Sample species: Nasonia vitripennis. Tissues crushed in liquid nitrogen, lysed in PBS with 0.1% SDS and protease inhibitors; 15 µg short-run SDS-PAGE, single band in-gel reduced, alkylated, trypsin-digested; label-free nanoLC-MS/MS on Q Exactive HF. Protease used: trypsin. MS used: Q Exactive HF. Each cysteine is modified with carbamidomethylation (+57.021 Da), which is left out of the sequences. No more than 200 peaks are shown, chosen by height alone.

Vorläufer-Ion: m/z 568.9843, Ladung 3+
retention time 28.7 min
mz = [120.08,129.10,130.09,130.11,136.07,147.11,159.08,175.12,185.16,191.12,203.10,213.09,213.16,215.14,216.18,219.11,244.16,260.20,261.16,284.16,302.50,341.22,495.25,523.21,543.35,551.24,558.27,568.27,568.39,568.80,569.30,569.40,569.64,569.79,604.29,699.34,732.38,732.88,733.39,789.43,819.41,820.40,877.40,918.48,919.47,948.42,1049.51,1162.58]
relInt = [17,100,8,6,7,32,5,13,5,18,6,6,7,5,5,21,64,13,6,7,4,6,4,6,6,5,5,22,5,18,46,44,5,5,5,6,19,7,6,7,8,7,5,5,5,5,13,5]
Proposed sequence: KLTTVISETKDVENK 90%
Mods: none
Monoisotopic mass: 1703.9305 Da
Error: +0.3 ppm
Matched intensity: 32%
Cleavages seen: 6 of 14
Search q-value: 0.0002
Protein match: Pseudouridylate synthase 7 homolog (A0A7M7G4L4)
Location: 181-195
Species: Nasonia vitripennis
Order not fixed by the main ion series: K1-V5, S7-T9, D11-E13
Fragment matches:
ion	m/z
y1-H2O	129.10
y1-NH3	130.09
y1-H2O iso1	130.11
y1	147.11
y2	261.16
b5	543.35
y5	604.29
y6	732.38
y6 iso1	733.39
y9	1049.51
y10	1162.58